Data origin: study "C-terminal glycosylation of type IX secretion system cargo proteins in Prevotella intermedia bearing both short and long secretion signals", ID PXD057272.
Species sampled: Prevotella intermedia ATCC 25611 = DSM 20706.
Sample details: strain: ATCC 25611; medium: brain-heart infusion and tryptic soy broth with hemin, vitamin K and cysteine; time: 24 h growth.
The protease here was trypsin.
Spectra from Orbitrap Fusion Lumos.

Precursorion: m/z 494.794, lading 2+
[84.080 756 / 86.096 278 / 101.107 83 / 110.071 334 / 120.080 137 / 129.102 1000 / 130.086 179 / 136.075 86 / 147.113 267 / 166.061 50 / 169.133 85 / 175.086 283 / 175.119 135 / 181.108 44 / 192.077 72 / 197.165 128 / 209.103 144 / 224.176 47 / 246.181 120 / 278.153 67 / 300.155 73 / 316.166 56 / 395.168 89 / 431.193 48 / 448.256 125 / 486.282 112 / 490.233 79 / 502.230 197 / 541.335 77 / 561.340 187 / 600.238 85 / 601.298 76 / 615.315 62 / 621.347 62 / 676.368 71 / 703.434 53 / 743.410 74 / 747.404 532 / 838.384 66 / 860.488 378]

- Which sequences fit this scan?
  KLADIW(ox)VK (probable, 90%)

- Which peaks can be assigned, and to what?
  - y1, 147.113
- y2, 246.181
- y3, 448.256
- y4, 561.340
- y5, 676.368
- y6, 747.404
- y7, 860.488
- b5, 541.335
- b6, 743.410
- y1-18, 129.102
- y1-17, 130.086
- b2-18, 224.176
- a1, 101.107
- p-17^2, 486.282
- int. LAD, 300.155
- int. DIW(ox), 431.193
- int. ADIW(ox), 502.230
- Imm-K-17, 84.080
- Imm-L/I, 86.096